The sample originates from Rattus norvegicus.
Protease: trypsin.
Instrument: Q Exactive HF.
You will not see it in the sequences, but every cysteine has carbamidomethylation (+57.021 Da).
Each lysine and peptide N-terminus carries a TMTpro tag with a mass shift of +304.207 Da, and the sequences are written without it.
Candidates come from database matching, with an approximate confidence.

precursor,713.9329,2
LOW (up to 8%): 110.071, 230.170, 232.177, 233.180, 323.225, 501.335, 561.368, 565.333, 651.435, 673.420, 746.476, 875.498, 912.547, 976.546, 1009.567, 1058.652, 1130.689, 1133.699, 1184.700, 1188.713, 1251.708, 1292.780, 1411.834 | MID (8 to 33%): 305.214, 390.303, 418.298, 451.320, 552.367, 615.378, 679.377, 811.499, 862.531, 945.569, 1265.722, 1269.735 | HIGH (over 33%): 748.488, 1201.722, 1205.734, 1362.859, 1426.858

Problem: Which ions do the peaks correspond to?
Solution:
mz,ion
305.21,whole tag
390.30,a1
418.30,b1
451.32,y1
501.34,b2-CH4SO
552.37,y2
565.33,b2
615.38,b3-CH4SO
651.44,y3
679.38,b3
748.49,y4
811.50,b5-CH4SO
862.53,y5
875.50,b5
912.55,b6-CH4SO
945.57,y6-CH4SO
976.55,b6
1009.57,y6
1426.86,prec

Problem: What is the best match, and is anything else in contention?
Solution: LM(ox)NPVTK, 99%

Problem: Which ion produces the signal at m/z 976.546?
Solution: Ion: b6. m/z: 976.546. Corresponds to the first 6 residues (LMNPVT), charge 1+.

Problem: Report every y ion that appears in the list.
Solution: y1, y2, y3, y4, y5 and y6.